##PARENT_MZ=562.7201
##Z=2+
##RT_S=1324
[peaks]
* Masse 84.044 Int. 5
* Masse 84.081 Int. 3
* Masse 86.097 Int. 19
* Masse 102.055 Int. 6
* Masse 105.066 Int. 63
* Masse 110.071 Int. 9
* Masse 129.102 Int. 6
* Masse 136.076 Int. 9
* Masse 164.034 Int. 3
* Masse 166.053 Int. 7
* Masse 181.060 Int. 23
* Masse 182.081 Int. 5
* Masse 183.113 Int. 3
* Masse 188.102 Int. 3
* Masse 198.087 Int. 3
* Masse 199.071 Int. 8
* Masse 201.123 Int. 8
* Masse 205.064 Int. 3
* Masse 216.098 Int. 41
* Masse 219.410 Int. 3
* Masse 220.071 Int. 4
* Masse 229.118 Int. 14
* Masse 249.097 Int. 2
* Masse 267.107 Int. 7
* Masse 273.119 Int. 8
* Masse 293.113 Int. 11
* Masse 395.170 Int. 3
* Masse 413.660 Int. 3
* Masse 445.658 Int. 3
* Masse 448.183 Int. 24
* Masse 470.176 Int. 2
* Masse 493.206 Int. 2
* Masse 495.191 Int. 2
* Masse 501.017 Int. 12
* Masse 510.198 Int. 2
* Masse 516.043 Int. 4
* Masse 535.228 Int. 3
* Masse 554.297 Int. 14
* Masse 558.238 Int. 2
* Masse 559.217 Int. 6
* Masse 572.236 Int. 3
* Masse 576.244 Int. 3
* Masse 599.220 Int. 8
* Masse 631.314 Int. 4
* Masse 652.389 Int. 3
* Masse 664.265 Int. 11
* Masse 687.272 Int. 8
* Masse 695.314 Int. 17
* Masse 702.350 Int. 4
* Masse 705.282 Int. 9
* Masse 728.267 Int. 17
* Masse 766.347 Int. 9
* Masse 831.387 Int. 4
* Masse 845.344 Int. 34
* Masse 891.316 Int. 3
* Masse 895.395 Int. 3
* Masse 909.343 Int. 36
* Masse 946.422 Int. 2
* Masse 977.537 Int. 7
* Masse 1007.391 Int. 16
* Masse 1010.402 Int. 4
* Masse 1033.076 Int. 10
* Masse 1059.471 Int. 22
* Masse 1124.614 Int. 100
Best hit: SQGM[Oxidation]EQHEY
Estimated confidence: 0.99
Mods: oxidation on M4
Chemical formula: C45H65N13O19S
Calculated mass: 1123.4240 Da
Bond coverage: 6 of 8
Measured neutral mass: 1123.426 Da
Peak annotations:
* 182.081 = y1
* 448.183 = y3
* 576.244 = y4
* 705.282 = y5
* 909.343 = y7
* 216.098 = b2
* 273.119 = b3
* 293.113 = y2-18
* 559.217 = y4-17
* 687.272 = y5-18
* 845.344 = y7-64
* 510.198 = y8-18^2
* 198.087 = b2-18
* 199.071 = b2-17
* 188.102 = a2
* 395.170 = internal EQH
* 84.044 = imm(E-18)
* 102.055 = imm(E)
* 110.071 = imm(H)
* 136.076 = imm(Y)

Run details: The sample under study is from Homo sapiens. The sample: extract: MHC class I immunoprecipitated peptides. Measurement was carried out with no protease digestion. The spectra were recorded on orbitrap.